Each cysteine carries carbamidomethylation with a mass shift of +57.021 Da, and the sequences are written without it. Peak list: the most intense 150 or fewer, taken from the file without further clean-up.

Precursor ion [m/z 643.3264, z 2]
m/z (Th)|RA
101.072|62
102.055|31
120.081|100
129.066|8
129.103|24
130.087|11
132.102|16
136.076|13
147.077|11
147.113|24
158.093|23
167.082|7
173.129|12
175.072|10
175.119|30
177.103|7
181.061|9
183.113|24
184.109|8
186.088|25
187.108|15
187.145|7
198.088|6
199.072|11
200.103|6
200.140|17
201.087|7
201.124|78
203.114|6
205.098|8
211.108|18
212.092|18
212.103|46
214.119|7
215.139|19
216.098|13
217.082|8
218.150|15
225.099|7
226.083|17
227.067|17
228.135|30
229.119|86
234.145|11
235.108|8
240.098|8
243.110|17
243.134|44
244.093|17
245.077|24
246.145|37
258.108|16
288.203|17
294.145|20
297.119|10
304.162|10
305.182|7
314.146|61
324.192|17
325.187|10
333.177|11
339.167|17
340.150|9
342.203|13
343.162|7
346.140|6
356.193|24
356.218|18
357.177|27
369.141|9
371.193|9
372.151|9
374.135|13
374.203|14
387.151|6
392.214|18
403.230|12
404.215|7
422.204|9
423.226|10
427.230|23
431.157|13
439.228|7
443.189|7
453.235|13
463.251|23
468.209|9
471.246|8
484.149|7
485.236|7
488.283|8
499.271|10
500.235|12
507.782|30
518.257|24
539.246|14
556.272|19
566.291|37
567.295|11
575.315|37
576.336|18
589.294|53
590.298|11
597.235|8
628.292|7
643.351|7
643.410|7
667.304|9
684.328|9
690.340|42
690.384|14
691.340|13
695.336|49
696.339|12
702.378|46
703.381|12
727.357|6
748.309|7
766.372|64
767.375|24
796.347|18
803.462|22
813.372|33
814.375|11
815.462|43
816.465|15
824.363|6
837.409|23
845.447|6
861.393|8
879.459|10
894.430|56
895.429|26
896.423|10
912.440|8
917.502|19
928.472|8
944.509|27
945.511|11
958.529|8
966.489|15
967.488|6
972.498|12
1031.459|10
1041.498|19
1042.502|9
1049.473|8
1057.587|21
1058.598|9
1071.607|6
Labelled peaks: 229.119 = y2-NH3+ | 101.072 = imm. Q | 314.146 = b3+ | 894.430 = b8-H2O+ | 246.145 = y2+ | 813.372 = b7+ | 102.055 = imm. E | 228.135 = y2-H2O+ | 357.177 = y3-NH3+ | 895.429 = b8-H2O+ 13C | 186.088 = b2+ | 356.193 = y3-H2O+ | 158.093 = a2+ | 427.230 = b4+ | 556.272 = b5+ | 796.347 = b7-NH3+ | 132.102 = y1+ | 374.203 = y3+ | 539.246 = b5-NH3+ | 500.235 = internal-LEQE | 972.498 = y8+ | 814.375 = b7+ 13C | 297.119 = b3-NH3+ | 371.193 = internal-QLE | 369.141 = internal-EQE-H2O | 684.328 = b6+ | 667.304 = b6-NH3+ | 912.440 = b8+ | 485.236 = internal-QEVQ | 387.151 = internal-EQE
Interpretation: NAQLEQEVQNL
How sure: high, 99%
Alternative assignments: -
PTMs: none; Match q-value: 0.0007; Cleavage: one end was not made by the enzyme; Residues whose order the peaks leave open: N1-A2

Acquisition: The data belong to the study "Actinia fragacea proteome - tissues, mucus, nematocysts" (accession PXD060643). Source species: Actinia fragacea. Sample conditions: extract: SDT buffer protein extract, trypsin digest. Cleavage enzyme: trypsin. Instrument: Q Exactive HF, HCD.